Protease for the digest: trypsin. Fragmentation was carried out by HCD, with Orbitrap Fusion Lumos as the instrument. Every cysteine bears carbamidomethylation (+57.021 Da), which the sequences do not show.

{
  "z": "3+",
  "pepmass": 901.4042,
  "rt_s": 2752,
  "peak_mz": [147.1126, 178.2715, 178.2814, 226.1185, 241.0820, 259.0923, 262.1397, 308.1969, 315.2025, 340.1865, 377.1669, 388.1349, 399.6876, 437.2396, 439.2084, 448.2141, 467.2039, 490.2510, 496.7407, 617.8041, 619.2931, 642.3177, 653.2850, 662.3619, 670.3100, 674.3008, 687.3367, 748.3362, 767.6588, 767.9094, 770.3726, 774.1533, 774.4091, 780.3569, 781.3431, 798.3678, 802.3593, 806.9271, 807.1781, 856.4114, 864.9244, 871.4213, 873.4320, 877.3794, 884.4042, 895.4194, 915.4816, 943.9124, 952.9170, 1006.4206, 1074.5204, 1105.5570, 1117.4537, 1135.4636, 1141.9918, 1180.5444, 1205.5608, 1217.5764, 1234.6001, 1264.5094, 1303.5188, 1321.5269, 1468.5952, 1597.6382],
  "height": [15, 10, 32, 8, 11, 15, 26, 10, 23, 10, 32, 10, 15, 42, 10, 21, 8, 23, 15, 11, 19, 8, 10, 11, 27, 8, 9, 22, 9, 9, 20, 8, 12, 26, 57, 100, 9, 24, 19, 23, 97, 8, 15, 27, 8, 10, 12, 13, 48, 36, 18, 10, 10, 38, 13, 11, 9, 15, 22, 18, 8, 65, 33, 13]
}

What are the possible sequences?
QAFHWQPPLEFGEEEEEEIDDK [99%]

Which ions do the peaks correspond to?
| m/z | ion |
|---|---|
| 798.3678 | b(6) |
| 1321.5269 | y(11) |
| 781.3431 | b(6)-NH3 |
| 952.9170 | y(16)²⁺ |
| 437.2396 | internal-PPLE |
| 1135.4636 | y(9) |
| 1006.4206 | y(8) |
| 1468.5952 | y(12) |
| 377.1669 | y(3) |
| 877.3794 | y(7) |
| 670.3100 | b(5) |
| 780.3569 | b(6)-H2O |
| 262.1397 | y(2) |
| 490.2510 | y(4) |
| 748.3362 | y(6) |
| 1234.6001 | b(10) |
| 448.2141 | b(7)²⁺ |
| 770.3726 | a(6) |
| 619.2931 | y(5) |
| 1264.5094 | y(10) |
| 399.6876 | b(6)²⁺ |
| 1217.5764 | b(10)-NH3 |
| 259.0923 | internal-EE |
| 496.7407 | b(8)²⁺ |
| 147.1126 | y(1) |
| 1597.6382 | y(13) |
| 943.9124 | y(16)-H2O²⁺ |
| 617.8041 | b(10)²⁺ |
| 241.0820 | internal-EE-H2O |
| 308.1969 | internal-PPL |
| 340.1865 | internal-PLE |
| 1105.5570 | b(9) |
| 653.2850 | b(5)-NH3 |
| 1117.4537 | y(9)-H2O |
| 439.2084 | b(7)-H2O²⁺ |
| 388.1349 | internal-EEE |
| 895.4194 | b(7) |
| 642.3177 | a(5) |
| 467.2039 | b(4)-NH3 |
| 226.1185 | internal-QP |
| 1303.5188 | y(11)-H2O |

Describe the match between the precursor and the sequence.
Since the calculated m/z is 901.4013, the error works out to +3.2 ppm.

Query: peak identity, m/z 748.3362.
Ion: y(6). m/z: 748.3362. Corresponds to the last 6 residues (EEIDDK), charge 1+.

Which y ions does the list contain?
y1, y2, y3, y4, y5, y6, y7, y8, y9, y10, y11, y12, y13 and y16.

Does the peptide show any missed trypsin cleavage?
Missed cleavages: none.